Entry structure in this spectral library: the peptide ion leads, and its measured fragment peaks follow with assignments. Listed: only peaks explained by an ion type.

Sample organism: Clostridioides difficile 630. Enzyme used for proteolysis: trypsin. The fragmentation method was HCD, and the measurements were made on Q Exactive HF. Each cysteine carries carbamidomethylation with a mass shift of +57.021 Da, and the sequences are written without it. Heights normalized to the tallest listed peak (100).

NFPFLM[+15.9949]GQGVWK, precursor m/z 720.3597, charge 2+
120.081 68 imm(F)
129.102 11 y1-H2O+
130.086 13 y1-NH3+
147.113 18 y1+
159.092 17 imm(W)
217.134 53 internal FP-CO
234.124 100 a2+
245.129 43 internal FP
261.127 2 internal LM[+15.9949]
262.119 8 b2+
316.166 2 y2-NH3+
333.192 24 y2+
342.146 2 b3-NH3+
358.213 11 internal PFL
359.171 8 b3+
467.746 3 y8++
489.213 3 b4-NH3+
489.284 10 y4+
505.250 6 internal PFLM[+15.9949]
557.810 9 y10-CH4SO++
589.803 23 y10++
602.291 2 b5-NH3+
617.337 3 y5+
674.362 31 y6+
690.331 4 internal PFLM[+15.9949]GQ
757.396 24 y7-CH4SO+
821.399 25 y7+
870.484 23 y8-CH4SO+
934.484 25 y8+
1017.556 16 y9-CH4SO+
1081.546 16 y9+
1114.607 30 y10-CH4SO+
1178.605 21 y10+
Estimated confidence: very high

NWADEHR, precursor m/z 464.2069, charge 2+
110.072 9 imm(H)
159.092 43 imm(W)
175.119 35 y1+
267.108 3 internal EH
273.134 57 a2+
284.104 12 b2-NH3+
301.130 11 b2+
312.179 38 y2+
398.673 16 y6-NH3++
407.181 3 y6++
423.214 7 y3-H2O+
441.222 32 y3+
556.247 40 y4+
609.280 3 y5-H2O+
610.260 3 y5-NH3+
627.285 100 y5+
813.360 6 y6+
Estimated confidence: very high

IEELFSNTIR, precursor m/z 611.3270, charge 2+
102.056 10 imm(E)
120.081 100 imm(F)
175.119 11 y1+
215.139 60 a2+
231.098 89 internal EE-CO
243.134 53 b2+
259.092 7 internal EE
372.176 25 b3+
503.295 7 y4+
590.328 38 y5+
737.395 64 y6+
850.476 36 y7+
979.522 66 y8+
1108.565 20 y9+
Estimated confidence: very high

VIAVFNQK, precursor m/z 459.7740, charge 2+
101.072 2 imm(Q)
120.081 11 imm(F)
129.103 15 y1-H2O+
130.086 11 y1-NH3+
143.118 7 internal AV-CO
147.113 21 y1+
157.134 2 internal IA-CO
171.114 5 internal AV
185.128 2 internal IA
185.165 100 a2+
213.160 27 b2+
243.109 5 internal NQ
257.162 5 y2-H2O+
258.144 12 y2-NH3+
262.120 8 internal FN
275.172 7 y2+
284.198 10 b3+
318.181 5 y5++
372.190 9 y3-NH3+
389.215 13 y3+
390.178 5 internal FNQ
432.225 2 internal AVFN
536.285 28 y4+
635.351 13 y5+
689.363 6 y6-NH3+
706.389 64 y6+
819.474 7 y7+
Estimated confidence: very high